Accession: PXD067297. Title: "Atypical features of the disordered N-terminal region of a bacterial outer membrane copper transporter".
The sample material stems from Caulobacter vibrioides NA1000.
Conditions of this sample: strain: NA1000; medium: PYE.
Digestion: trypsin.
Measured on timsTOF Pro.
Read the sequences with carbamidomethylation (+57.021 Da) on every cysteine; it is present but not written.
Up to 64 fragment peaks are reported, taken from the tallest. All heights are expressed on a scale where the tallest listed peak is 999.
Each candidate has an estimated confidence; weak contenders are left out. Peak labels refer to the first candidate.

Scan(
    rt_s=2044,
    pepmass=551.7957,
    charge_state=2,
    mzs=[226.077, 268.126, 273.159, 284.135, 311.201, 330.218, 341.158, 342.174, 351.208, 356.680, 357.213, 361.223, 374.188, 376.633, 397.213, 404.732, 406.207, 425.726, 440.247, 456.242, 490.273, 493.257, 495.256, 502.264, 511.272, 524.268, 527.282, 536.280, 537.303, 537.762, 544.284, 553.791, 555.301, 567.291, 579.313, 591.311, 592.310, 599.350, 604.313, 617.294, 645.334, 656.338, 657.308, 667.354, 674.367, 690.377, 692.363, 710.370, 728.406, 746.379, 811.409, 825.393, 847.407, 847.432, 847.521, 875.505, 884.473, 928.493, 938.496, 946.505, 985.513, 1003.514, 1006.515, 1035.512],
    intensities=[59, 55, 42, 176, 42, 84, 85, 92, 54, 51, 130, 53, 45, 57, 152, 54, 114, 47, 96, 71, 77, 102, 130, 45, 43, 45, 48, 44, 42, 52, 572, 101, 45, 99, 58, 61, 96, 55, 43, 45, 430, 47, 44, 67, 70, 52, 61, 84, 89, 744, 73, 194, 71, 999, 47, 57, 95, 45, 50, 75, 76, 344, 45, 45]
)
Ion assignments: {"284.135": "y3", "397.213": "y4", "544.284": "y5", "645.334": "y6", "746.379": "y7", "847.432": "y8", "946.505": "y9", "1003.514": "y10", "502.264": "y10^2", "357.213": "b4", "928.493": "y9-18", "985.513": "y10-18", "493.257": "y10-18^2", "440.247": "b5-18"}
Peptide: VGVTTTFLGAH
Probability correct: 99%
Competing matches: none close
Mass error: -4.5 ppm
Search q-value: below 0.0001
From protein: Imidazolonepropionase (hutI, B8H2S2)
Protein positions: 165-175
Organism: Caulobacter vibrioides
Precursor neutral mass: 1101.577 Da
Termini: one end was not made by the enzyme